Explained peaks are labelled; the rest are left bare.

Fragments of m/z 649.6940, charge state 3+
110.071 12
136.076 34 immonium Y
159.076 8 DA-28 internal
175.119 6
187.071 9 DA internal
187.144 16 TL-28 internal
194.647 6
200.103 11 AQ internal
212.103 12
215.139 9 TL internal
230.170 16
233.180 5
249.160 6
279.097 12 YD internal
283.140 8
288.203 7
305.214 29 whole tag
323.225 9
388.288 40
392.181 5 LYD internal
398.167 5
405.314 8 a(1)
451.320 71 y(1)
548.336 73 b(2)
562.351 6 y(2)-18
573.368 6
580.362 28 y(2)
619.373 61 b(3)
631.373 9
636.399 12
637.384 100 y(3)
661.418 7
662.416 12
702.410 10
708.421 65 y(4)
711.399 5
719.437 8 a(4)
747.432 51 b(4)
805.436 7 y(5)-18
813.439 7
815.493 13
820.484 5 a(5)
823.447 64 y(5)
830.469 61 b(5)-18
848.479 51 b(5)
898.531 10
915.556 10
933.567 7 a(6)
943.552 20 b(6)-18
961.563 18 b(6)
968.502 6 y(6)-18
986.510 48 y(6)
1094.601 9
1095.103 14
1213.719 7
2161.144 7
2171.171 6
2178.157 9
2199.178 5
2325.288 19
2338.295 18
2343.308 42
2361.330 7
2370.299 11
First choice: K[TMTpro]DAQTLYDAGEK[TMTpro]
P(correct): 99%
Modifications: a TMTpro tag on K1 and a TMTpro tag on K12
Formula: C73[13C]14H141N17[15N]4O28
Monoisotopic mass: 1946.0606 Da
Explained intensity: 70%
Backbone bonds with an ion: 10 of 11
Protein match: Annexin A3 (Anxa3, P14669)
Position in protein: 178-189
Taxon: Rattus norvegicus
Observed mass: 1946.060 Da
Residues whose order the peaks leave open: K1-D2

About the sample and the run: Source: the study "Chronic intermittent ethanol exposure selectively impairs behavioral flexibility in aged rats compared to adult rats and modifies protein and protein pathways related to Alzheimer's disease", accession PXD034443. This one is from Rattus norvegicus. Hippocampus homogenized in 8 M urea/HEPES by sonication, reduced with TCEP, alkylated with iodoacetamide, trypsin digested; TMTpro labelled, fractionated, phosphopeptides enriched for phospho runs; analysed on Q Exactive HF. Experimental condition: material: hippocampus; time: young adult (8 weeks old at start); tmt mix: ethanol gavage and water gavage rats; fraction: 17. Enzyme: trypsin. The data come from Q Exactive HF.